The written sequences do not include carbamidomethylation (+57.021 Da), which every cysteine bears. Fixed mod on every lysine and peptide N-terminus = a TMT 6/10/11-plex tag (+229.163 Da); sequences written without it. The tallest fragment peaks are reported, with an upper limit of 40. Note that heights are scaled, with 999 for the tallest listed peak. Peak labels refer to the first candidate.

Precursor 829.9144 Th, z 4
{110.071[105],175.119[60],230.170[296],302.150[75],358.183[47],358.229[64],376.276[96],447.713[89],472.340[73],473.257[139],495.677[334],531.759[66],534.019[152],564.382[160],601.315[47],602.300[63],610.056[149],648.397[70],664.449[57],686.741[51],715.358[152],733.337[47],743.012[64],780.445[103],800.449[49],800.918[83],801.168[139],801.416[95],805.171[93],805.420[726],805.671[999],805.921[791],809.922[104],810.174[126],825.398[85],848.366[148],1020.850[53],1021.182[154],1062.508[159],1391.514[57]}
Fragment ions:
230.170,tag ion
358.229,b1
376.276,y1
472.340,y4++
473.257,b2
495.677,y7+++
534.019,y8+++
564.382,y6++
602.300,b3
610.056,y10+++
648.397,y11+++
686.741,y12+++
733.337,b4
743.012,y7++
805.420,prec-H3PO4++++
805.671,prec-H3PO4++++ isotope
805.921,prec-H3PO4++++ 2nd isotope
848.366,b5
1391.514,b10-H3PO4
Call: QDEMDES(+79.97)DDDLDDKPSPIKK
ID confidence: 0.99
Runners-up: none
Molecular formula: C126[13C]16H231N28[15N]4O53PS
Theoretical neutral mass: 3315.6241 Da
Error: +1.3 ppm
Bonds covered: 13 of 19
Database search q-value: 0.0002
Precursor neutral mass: 3315.628 Da
Stretches of unproven order: E6-D8, L11-D12, P15-S16, P17-K19

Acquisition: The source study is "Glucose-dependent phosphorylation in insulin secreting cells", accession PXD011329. Taxonomy: Rattus norvegicus. Conditions of this sample: strain: INS-1E; material: cell lysate; medium: Krebs-Ringer bicarbonate HEPES buffer; extract: TiO2 phosphopeptide-enriched; multiplexed conditions: high glucose 16.7 mM and low glucose 2.5 mM at 5, 30 and 60 min. The peptides come from proteins digested with trypsin. These spectra were measured on LTQ Orbitrap Elite.